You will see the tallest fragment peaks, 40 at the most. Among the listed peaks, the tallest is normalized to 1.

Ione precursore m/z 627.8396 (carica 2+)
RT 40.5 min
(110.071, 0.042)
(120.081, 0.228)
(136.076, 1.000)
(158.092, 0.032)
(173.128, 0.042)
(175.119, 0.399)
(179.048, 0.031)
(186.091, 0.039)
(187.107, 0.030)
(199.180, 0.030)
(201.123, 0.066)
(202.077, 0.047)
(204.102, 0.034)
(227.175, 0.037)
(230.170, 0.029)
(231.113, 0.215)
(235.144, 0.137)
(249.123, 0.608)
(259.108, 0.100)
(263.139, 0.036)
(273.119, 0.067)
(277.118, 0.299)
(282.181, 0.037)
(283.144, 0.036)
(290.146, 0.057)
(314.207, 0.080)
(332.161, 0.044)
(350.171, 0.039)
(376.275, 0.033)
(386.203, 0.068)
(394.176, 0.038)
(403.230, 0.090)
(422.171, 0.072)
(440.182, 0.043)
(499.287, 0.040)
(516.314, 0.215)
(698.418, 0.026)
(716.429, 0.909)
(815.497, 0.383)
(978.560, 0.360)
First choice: EFYVSILLDR
ID confidence: 99%
Modifications: none
Error: -0.7 ppm
Observed mass: 1253.665 Da
Order not shown by the fragments: E1-F2, S5-I6
Peaks accounted for: imm. F at 120.081, imm. Y at 136.076, y1-17 at 158.092, int. SI-28 at 173.128, y1 at 175.119, int. VS at 187.107, int. IL-28 at 199.180, int. SI at 201.123, int. IL at 227.175, int. YV-28 at 235.144, a2 at 249.123, b2-18 at 259.108, int. YV at 263.139, y2-17 at 273.119, b2 at 277.118, y2 at 290.146, int. SIL at 314.207, int. YVS-18 at 332.161, int. YVS at 350.171, y3-17 at 386.203, y3 at 403.230, b3-18 at 422.171, b3 at 440.182, y4-17 at 499.287, y4 at 516.314, y6-18 at 698.418, y6 at 716.429, y7 at 815.497, y8 at 978.560

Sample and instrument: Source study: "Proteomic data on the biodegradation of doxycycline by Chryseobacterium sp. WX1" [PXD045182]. Sample source (organism): Chryseobacterium sp. P567. Conditions of this sample: strain: WX1; material: cells; time: 24 h; medium: doxycycline degradation medium. The protease used was trypsin. Spectra from Orbitrap Exploris 480, fragmentation method HCD.